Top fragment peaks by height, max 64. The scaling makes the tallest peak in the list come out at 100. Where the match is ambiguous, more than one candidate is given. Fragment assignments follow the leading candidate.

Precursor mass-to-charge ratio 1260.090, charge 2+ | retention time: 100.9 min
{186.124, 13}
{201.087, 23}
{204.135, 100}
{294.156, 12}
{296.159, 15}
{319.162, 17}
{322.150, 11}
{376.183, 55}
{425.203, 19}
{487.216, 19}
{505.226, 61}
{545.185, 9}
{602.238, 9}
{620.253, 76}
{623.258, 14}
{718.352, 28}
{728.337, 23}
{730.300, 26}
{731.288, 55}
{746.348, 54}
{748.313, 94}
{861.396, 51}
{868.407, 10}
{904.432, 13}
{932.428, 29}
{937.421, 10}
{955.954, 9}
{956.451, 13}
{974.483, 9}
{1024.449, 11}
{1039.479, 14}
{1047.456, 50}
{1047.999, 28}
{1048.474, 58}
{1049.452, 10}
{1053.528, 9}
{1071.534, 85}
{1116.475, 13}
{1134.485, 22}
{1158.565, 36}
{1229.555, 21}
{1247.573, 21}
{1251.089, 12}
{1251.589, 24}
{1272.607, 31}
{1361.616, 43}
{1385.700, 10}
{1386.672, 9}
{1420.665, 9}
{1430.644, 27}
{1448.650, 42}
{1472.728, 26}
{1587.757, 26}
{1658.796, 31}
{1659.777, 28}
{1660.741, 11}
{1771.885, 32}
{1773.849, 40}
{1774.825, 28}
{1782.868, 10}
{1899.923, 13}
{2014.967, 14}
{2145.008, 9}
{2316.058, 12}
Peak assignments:
* 204.135 = y2 +GK
* 319.162 = y3 +D
* 376.183 = y4 +G
* 505.226 = y5 +E
* 620.253 = y6 +D
* 748.313 = y7 +Q
* 861.396 = y8 +I
* 974.483 = y9 +L
* 1071.534 = y10 +P
* 1158.565 = y11 +S
* 1272.607 = y12 +N
* 1385.700 = y13 +L
* 1472.728 = y14 +S
* 1587.757 = y15 +D
* 1773.849 = y16 +W
* 955.954 = y17 2+ +H
* 1047.999 = y19 2+ +PS
* 296.159 = b3 +[Gln->pyro-Glu]-QLA
* 425.203 = b4 +E
* 746.348 = b7 +PSH
* 932.428 = b8 +W
* 1047.456 = b9 +D
* 1134.485 = b10 +S
* 1247.573 = b11 +L
* 1361.616 = b12 +N
* 1448.650 = b13 +S
* 1658.796 = b15 +PL
* 1771.885 = b16 +I
* 1899.923 = b17 +Q
* 2014.967 = b18 +D
* 2316.058 = b21 +EGD
* 186.124 = y2-H2O
* 487.216 = y5-H2O
* 602.238 = y6-H2O
* 730.300 = y7-H2O
* 731.288 = y7-NH3
* 1053.528 = y10-H2O
* 1039.479 = y19-NH3 2+
* 728.337 = b7-H2O
* 1116.475 = b10-H2O
* 1229.555 = b11-H2O
* 1430.644 = b13-H2O
* 718.352 = a7
* 904.432 = a8
* 1251.089 = prec-H2O 2+
* 1251.589 = prec-NH3 2+
* 201.087 = int AE
* 322.150 = int PSH
* 623.258 = int PSHWD
* 956.451 = y17 2+ isotope
Proposed peptides:
1) [Gln->pyro-Glu]-QLAEPSHWDSLNSPLIQDEGDGK (prob. 0.99)
Modified residues: cyclisation to pyroglutamate on the N-terminus; Elemental formula: C109H163N29O40; Explained intensity: 87%; Observed mass: 2518.165 Da; Order not fixed by the main ion series: Q1-A3, P5-S6, G22-K23

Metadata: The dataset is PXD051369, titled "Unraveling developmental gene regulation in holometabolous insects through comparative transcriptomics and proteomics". The origin of the sample is Bombyx mori. Sample details: material: whole animal; time: egg, freshly laid (white); stage: egg. The proteins were cleaved with trypsin. Fragmentation: HCD; instrument: Orbitrap Exploris 480.